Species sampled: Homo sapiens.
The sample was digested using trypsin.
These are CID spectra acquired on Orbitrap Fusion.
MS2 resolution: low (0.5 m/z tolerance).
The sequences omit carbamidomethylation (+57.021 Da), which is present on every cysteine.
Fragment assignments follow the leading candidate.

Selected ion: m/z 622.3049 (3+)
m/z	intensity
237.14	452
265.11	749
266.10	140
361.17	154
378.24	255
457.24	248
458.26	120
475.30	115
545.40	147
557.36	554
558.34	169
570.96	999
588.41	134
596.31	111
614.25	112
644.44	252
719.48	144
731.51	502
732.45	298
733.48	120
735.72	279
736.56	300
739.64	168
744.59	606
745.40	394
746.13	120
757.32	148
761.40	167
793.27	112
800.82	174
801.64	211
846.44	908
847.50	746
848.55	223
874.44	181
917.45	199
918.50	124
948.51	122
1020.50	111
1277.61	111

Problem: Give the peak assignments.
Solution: 237.14: a2, 265.11: b2, 361.17: y3, 378.24: b3, 457.24: b4-18, 475.30: b4, 557.36: y5, 558.34: y5 13C, 588.41: b5, 644.44: y6, 719.48: b6, 731.51: y7, 732.45: y7 13C, 744.59: y14^2+, 800.82: y15^2+, 846.44: y8, 917.45: y9, 918.50: y9 13C, 948.51: b8, 1277.61: y12

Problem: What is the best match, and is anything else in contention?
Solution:
#1 TYIPLMDNADSSPVVDK (0.99)

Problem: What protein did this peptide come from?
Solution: Kinectin (KTN1, Q86UP2), residues 232 to 248.

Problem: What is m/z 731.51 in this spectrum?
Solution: Ion: y7. m/z: 731.51. Corresponds to the last 7 residues (SSPVVDK), charge 1+.

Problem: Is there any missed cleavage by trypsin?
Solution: No, none.